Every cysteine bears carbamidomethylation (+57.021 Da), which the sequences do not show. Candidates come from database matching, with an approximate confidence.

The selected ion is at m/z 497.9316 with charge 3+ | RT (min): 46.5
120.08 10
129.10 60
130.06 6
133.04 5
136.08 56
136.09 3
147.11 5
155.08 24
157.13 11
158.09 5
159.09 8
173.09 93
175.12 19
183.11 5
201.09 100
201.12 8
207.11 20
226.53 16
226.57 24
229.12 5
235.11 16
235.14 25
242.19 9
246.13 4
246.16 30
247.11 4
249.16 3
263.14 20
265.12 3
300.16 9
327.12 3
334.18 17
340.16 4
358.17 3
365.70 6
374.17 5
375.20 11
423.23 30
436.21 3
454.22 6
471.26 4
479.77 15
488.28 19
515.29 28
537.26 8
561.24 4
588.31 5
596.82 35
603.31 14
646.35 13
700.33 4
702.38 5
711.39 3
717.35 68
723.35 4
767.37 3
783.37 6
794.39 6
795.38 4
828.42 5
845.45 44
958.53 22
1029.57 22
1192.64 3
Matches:
* AEVYALKNDLEAR, 99%
PTMs: none | Calculated mass: 1490.7729 Da | Backbone bonds with an ion: 11 of 12 | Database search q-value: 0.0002 | Neutral mass: 1490.773 Da | Residues whose order the peaks leave open: A1-E2
Identified fragments:
136.08: Y immonium
158.09: y1-NH3
173.09: a2
175.12: y1
201.09: b2
201.12: internal EV-CO
207.11: internal YA-CO
229.12: internal EV
235.11: internal YA
235.14: internal VY-CO
242.19: internal LK
246.16: y2
263.14: internal VY
300.16: b3
334.18: internal VYA
375.20: y3
423.23: y7^2
471.26: y4-NH3
479.77: y8^2
488.28: y4
515.29: y9^2
588.31: y10-NH3^2
596.82: y10^2
603.31: y5
646.35: y11^2
700.33: y6-NH3
717.35: y6
828.42: y7-NH3
845.45: y7
958.53: y8
1029.57: y9
1192.64: y10

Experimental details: The sample was obtained from Fervidobacterium changbaicum. The sample: strain: CBS-1; genome: CP026721. The enzyme used for digestion was trypsin. Data acquired on Orbitrap Exploris 480.